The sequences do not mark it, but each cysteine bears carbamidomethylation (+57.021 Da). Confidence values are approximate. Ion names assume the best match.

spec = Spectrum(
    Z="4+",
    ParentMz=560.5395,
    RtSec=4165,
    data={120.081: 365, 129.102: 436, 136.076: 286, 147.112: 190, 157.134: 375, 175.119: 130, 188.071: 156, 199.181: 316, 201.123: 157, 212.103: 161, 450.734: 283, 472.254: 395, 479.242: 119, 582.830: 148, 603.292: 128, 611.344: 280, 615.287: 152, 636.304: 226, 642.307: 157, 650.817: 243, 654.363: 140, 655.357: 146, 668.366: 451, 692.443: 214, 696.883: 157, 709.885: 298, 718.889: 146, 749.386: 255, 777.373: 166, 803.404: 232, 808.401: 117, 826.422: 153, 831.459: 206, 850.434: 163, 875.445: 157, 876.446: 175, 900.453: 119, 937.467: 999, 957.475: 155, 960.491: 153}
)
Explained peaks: 147.11 (y1), 831.46 (y7), 960.49 (y8), 650.82 (y11^2), 129.10 (y1-H2O), 642.31 (y11-NH3^2), 199.18 (a2), 120.08 (imm(F))
Best candidate: ILVNHQSFPNEENDVDKIK [uncertain, 60%]; or other [uncertain, 40%]
Neutral mass: 2238.129 Da

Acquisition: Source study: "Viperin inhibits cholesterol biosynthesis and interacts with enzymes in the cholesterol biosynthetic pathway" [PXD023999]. The sample comes from Homo sapiens. Recorded for this sample: strain: HEK293T; material: cells; genotype: 3x-FLAG-viperin overexpression; treatment: anti-FLAG pull-down; extract: anti-FLAG immunoprecipitation. The digest was prepared with trypsin. Instrument used: Orbitrap Fusion. Fragmentation used: HCD.